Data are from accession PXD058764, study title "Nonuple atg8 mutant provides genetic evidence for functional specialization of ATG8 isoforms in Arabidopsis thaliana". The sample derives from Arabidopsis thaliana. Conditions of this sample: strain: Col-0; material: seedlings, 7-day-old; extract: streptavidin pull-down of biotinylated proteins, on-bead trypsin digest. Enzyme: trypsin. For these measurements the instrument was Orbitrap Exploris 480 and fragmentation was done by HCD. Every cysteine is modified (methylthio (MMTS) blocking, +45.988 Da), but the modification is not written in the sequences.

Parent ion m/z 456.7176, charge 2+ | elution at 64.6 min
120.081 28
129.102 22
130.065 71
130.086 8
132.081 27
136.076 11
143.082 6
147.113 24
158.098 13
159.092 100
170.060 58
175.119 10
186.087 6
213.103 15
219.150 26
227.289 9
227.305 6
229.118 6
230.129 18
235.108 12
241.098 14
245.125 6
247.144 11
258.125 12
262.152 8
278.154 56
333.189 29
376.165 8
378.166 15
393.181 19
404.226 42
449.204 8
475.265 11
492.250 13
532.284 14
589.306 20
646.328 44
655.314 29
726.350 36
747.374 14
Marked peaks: 147.113 [y1], 278.154 [y2], 393.181 [y3], 492.250 [y4], 655.314 [y5], 726.350 [y6], 258.125 [b2], 129.102 [y1-H2O], 130.086 [y1-NH3], 230.129 [a2], 378.166 [internal YVD], 449.204 [internal AYVD], 136.076 [immonium Y], 159.092 [immonium W]
Interpretation: WAYVDMK
Confidence: confident
PTMs: none; Formula: C43H61N9O11S; Calculated monoisotopic mass: 911.4211 Da; Precursor error: -0.5 ppm; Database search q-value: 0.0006; Observed mass: 911.421 Da; Stretches of unproven order: none